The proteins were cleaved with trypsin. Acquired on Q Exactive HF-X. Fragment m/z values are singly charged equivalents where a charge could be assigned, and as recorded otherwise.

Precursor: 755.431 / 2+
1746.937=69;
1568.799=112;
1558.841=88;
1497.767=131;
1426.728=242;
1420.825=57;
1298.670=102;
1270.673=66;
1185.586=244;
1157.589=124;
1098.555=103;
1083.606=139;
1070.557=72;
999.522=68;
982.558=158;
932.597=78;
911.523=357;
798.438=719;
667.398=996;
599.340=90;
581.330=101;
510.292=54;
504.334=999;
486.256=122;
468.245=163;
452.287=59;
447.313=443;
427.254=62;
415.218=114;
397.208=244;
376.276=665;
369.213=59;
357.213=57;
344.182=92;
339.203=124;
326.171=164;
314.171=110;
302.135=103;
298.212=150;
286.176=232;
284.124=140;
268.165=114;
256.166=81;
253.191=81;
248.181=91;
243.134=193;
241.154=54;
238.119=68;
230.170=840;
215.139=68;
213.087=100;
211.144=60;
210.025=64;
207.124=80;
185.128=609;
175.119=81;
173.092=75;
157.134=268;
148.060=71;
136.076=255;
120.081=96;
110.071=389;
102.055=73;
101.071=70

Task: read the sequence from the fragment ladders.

The precursor is at m/z 755.431, its charge is 2+, and its neutral mass is 1508.847 Da.

y ladder, read from the C-terminal end, beginning with water plus a proton (19.018):
y1 376.276: +357.258 = K(+229.16)
y2 447.313: +71.037 = A
y3 504.334: +57.021 = G
y4 667.398: +163.064 = Y
y5 798.438: +131.040 = M
y6 911.523: +113.085 = L/I
y7 982.558: +71.035 = A
y8 1083.606: +101.048 = T
Beyond the last y ion, up to the whole peptide (MH+): 426.25 = a gap, not read here

b series, read from the N-terminus, beginning at a proton (1.007):
b2 185.128: +184.121 = perhaps A + L/I (order unknown)
b3 298.212: +113.084 = L/I
b4 427.254: +129.042 = E
b6 599.340: +172.086 = perhaps A + T (order unknown)

Result: [gap 184.121]LETALMYGAK[TMT6plex], incomplete where a mass is shown. Each L may be isoleucine.

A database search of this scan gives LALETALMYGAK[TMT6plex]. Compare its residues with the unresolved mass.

184.121 Da is LA, whose residues add up to 184.121.
Whole peptide: calculated 1508.848 Da, measured 1508.847.

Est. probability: 0.99
Annotation:
| m/z | ion |
|---|---|
| 376.28 | y1 |
| 447.31 | y2 |
| 504.33 | y3 |
| 667.40 | y4 |
| 798.44 | y5 |
| 911.52 | y6 |
| 982.56 | y7 |
| 1083.61 | y8 |
| 185.13 | b2 |
| 298.21 | b3 |
| 427.25 | b4 |
| 599.34 | b6 |
| 510.29 | b5-H2O |
| 581.33 | b6-H2O |
| 157.13 | a2 |
| 173.09 | TA internal |
| 215.14 | LE-CO internal |
| 243.13 | LE internal |
| 268.17 | TAL-H2O internal |
| 284.12 | ETA-H2O internal |
| 286.18 | TAL internal |
| 302.14 | ETA internal |
| 314.17 | ALE internal |
| 326.17 | LET-H2O internal |
| 344.18 | LET internal |
| 415.22 | ALET internal |
| 102.06 | Imm-E |
| 136.08 | Imm-Y |
| 230.17 | cleaved tag |